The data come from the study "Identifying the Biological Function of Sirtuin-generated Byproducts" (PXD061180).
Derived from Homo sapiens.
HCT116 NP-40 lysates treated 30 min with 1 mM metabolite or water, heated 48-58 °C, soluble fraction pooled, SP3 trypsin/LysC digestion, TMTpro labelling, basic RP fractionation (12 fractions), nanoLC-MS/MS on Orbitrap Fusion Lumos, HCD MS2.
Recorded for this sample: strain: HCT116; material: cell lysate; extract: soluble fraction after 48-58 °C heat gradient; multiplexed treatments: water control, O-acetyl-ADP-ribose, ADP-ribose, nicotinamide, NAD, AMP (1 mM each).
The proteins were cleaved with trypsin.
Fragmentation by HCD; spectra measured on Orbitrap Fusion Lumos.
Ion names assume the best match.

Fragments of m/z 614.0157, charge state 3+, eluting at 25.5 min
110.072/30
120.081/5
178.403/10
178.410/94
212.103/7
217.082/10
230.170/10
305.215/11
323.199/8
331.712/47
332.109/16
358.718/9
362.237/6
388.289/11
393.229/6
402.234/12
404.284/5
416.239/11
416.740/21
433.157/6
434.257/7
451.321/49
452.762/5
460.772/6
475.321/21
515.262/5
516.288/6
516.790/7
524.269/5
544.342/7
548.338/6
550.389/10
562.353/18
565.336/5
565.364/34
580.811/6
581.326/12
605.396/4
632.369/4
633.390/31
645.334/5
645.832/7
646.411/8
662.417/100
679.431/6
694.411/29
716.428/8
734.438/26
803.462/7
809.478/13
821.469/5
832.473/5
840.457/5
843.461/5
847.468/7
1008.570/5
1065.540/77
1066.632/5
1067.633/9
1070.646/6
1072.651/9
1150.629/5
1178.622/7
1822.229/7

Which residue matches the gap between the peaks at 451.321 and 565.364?
The distance between the peaks is 114.043, which fits the residue mass of asparagine (N), 114.043.

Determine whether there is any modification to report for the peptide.
Yes, it bears a TMTpro tag on the N-terminus and a TMTpro tag on K12.

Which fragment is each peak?
- y3, 662.42
- b8, 1065.54
- y1, 451.32
- y3^2, 331.71
- y2, 565.36
- b4, 633.39
- b5, 734.44
- b2, 475.32
- b3, 562.35
- int(SED), 332.11
- whole tag, 305.22
- int(SE), 217.08
- b5-H2O, 716.43
- y3-NH3^2, 323.20
- b6-H2O, 803.46
- int(PN), 212.10
- b3-H2O, 544.34
- b9, 1178.62
- b1, 362.24
- int(TSED), 433.16
- y2-NH3, 548.34
- b6, 821.47
- a9, 1150.63
- a4, 605.40

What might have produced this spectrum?
(+304.21)-GISATSEDIPNK(+304.21) (confidence 99%)

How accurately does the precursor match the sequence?
Theoretical m/z = 614.0151, thus error = +1.0 ppm.

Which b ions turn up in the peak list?
b1, b2, b3, b4, b5, b6, b8 and b9.

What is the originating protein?
GTPase-activating protein and VPS9 domain-containing protein 1 (GAPVD1, Q14C86), residues 770 to 781.

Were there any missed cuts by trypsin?
The peptide contains none.